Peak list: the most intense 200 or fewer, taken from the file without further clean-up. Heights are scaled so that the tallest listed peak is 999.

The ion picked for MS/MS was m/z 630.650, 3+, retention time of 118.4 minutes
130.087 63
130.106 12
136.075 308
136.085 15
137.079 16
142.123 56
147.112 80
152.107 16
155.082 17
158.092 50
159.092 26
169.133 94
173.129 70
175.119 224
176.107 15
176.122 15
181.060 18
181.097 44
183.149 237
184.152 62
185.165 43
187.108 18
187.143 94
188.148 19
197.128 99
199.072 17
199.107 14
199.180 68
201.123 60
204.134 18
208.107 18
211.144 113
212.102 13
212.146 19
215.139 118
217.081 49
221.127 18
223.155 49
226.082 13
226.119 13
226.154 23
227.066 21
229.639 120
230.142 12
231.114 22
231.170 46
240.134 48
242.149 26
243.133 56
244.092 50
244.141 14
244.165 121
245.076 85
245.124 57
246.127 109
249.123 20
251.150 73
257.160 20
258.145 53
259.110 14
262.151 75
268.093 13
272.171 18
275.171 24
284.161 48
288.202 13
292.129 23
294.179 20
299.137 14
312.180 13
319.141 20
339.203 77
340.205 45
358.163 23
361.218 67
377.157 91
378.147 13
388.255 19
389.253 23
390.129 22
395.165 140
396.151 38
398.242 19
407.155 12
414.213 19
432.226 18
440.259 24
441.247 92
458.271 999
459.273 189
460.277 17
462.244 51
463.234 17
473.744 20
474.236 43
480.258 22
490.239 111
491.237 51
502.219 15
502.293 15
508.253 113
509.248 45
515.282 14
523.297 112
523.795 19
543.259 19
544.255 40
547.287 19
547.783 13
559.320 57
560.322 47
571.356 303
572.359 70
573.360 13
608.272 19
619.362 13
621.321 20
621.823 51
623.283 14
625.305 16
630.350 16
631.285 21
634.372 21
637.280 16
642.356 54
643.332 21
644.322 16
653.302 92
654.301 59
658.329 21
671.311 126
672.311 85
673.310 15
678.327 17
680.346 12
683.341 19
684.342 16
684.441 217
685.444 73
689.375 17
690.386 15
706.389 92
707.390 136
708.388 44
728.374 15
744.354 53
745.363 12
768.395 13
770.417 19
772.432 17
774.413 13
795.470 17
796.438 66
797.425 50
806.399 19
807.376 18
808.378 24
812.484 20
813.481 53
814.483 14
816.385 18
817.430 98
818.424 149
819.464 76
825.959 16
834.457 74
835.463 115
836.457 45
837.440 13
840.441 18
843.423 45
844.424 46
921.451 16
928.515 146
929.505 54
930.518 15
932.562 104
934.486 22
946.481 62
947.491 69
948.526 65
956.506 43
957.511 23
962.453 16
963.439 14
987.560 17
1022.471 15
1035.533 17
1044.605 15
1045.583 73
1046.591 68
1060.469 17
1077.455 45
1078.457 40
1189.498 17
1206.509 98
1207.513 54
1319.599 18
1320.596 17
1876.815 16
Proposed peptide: EQHLYYQDQ[Deamidated]LLPVSR
How sure: confident
Other possibilities: none
Modifications: deamidation on Q9; Formula: C85H128N22O27; Calculated monoisotopic mass: 1888.9319 Da; Explained intensity: 54%; Bonds covered: 11 of 14; Measured neutral mass: 1888.928 Da
Peak identities: 136.075 -> imm Y; 137.079 -> imm Y isotope; 158.092 -> y1-NH3; 169.133 -> internal-PV-CO; 175.119 -> y1; 176.122 -> y1 isotope; 183.149 -> internal-LP-CO; 184.152 -> internal-LP-CO isotope; 187.108 -> internal-VS; 197.128 -> internal-PV; 211.144 -> internal-LP; 212.146 -> internal-LP isotope; 215.139 -> internal-Q[Deamidated]L-CO; 217.081 -> internal-DQ[Deamidated]-CO; 221.127 -> y4-NH3++; 223.155 -> internal-HL-CO; 229.639 -> y4++; 230.142 -> y4++ isotope; 243.133 -> internal-Q[Deamidated]L; 244.092 -> internal-QD; 244.141 -> y2-H2O; 245.076 -> internal-DQ[Deamidated]; 245.124 -> y2-NH3; 251.150 -> internal-HL; 262.151 -> y2; 284.161 -> internal-PVS; 292.129 -> internal-YQ; 358.163 -> internal-DQ[Deamidated]L; 361.218 -> y3; 377.157 -> b3-H2O; 395.165 -> b3; 398.242 -> y7-H2O++; 407.155 -> internal-YQD; 414.213 -> internal-HLY; 440.259 -> y4-H2O; 441.247 -> y4-NH3; 458.271 -> y4; 459.273 -> y4 isotope; 460.277 -> y4 2nd isotope; 480.258 -> a4; 490.239 -> b4-H2O; 491.237 -> b4-H2O isotope; 508.253 -> b4; 571.356 -> y5; 572.359 -> y5 isotope; 573.360 -> y5 2nd isotope; 653.302 -> b5-H2O; 654.301 -> b5-H2O isotope; 671.311 -> b5; 672.311 -> b5 isotope; 673.310 -> b5 2nd isotope; 683.341 -> y11-NH3++; 684.441 -> y6; 685.444 -> y6 isotope; 795.470 -> y7-H2O; 813.481 -> y7; 814.483 -> y7 isotope; 928.515 -> y8; 1077.455 -> b8; 1078.457 -> b8 isotope; 1206.509 -> b9; 1207.513 -> b9 isotope; 1319.599 -> b10; 1320.596 -> b10 isotope

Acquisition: The sample analysed here came from Homo sapiens. Digest: trypsin. Fragmentation technique: HCD.